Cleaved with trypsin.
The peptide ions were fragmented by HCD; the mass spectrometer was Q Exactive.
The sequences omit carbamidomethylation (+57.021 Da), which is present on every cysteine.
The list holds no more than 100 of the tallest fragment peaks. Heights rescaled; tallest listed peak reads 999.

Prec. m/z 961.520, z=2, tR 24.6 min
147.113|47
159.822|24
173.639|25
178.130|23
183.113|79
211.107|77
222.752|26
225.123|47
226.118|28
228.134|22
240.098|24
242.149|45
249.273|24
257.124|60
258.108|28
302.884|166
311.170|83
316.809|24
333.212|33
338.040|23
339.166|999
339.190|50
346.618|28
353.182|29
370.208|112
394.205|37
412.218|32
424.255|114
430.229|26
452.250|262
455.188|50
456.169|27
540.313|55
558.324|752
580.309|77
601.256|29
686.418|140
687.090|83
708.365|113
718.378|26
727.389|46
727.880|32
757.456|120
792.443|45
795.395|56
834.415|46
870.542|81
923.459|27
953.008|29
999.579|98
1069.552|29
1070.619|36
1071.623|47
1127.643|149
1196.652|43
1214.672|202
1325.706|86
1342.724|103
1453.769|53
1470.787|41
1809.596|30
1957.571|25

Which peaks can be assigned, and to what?
y1 (147.113), a2 (183.113), b2 (211.107), PGA internal (226.118), VQ internal (228.134), GAE-H2O internal (240.098), QL internal (242.149), QQ internal (257.124), GAE internal (258.108), a3 (311.170), y3 (333.212), b3 (339.166), QLQ internal (370.208), PGASV internal (412.218), a4 (424.255), b4 (452.250), y6-H2O (540.313), y6 (558.324), b5 (580.309), y7 (686.418), b6 (708.365), y15-NH3(2+) (727.389), y8 (757.456), y16(2+) (792.443), b7 (795.395), b8-H2O (834.415), y9 (870.542), b9 (923.459), precursor-NH3(2+) (953.008), y10 (999.579), y11 (1070.619), y11 iso1 (1071.623), y12 (1127.643), y13-H2O (1196.652), y13 (1214.672), y14-NH3 (1325.706), y14 (1342.724), y15-NH3 (1453.769), y15 (1470.787)

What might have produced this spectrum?
(pyro)-QVQLQQSGAELAKPGASVK
Match confidence: 99%

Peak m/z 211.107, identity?
The peak at m/z 211.107 comes from b2, that is, the first 2 residues (QV), charge 1+.

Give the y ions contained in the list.
y1, y3, y6, y7, y8, y9, y10, y11, y12, y13, y14, y15 and y16.

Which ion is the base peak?
m/z 339.166 is due to b3, that is, the first 3 residues (QVQ), charge 1+.

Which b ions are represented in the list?
b2, b3, b4, b5, b6, b7 and b9.